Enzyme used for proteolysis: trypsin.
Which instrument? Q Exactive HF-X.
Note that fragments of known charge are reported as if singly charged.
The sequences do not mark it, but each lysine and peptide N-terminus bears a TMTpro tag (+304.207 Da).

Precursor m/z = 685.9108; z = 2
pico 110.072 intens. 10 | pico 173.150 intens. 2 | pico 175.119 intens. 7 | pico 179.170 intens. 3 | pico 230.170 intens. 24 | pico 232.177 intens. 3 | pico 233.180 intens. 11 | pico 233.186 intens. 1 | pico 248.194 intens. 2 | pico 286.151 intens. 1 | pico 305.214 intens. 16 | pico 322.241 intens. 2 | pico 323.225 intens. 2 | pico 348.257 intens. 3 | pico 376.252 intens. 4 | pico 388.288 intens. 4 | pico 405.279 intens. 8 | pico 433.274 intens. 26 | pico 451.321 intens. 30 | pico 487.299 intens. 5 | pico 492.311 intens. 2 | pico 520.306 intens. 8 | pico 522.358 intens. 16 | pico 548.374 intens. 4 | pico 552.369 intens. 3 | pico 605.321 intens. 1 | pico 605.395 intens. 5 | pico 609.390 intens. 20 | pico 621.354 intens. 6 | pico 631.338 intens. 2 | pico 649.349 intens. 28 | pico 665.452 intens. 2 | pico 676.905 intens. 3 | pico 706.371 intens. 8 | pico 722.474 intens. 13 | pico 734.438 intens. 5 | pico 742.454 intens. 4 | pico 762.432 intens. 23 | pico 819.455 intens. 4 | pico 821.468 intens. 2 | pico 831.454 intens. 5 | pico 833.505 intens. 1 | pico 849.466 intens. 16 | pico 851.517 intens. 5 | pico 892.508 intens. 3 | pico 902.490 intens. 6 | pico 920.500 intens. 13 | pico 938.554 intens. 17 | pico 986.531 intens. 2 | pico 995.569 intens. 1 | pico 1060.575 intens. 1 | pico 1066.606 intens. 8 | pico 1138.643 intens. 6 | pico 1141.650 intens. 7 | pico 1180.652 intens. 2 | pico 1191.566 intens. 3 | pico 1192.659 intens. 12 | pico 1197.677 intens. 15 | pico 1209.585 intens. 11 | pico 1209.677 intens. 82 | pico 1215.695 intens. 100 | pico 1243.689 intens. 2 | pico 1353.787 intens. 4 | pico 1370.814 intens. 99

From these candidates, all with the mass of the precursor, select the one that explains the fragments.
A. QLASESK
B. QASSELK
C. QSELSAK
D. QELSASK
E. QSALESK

The peptide is QSELSAK (C).

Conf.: 98%
Assigned peaks:
- 305.214: intact tag
- 405.279: a1
- 433.274: b1
- 451.321: y1
- 492.311: a2
- 520.306: b2
- 522.358: y2
- 609.390: y3
- 621.354: a3
- 631.338: b3-H2O
- 649.349: b3
- 676.905: parent-H2O^2
- 722.474: y4
- 734.438: a4
- 762.432: b4
- 821.468: a5
- 831.454: b5-H2O
- 833.505: y5-H2O
- 849.466: b5
- 851.517: y5
- 892.508: a6
- 902.490: b6-H2O
- 920.500: b6
- 938.554: y6
- 1370.814: parent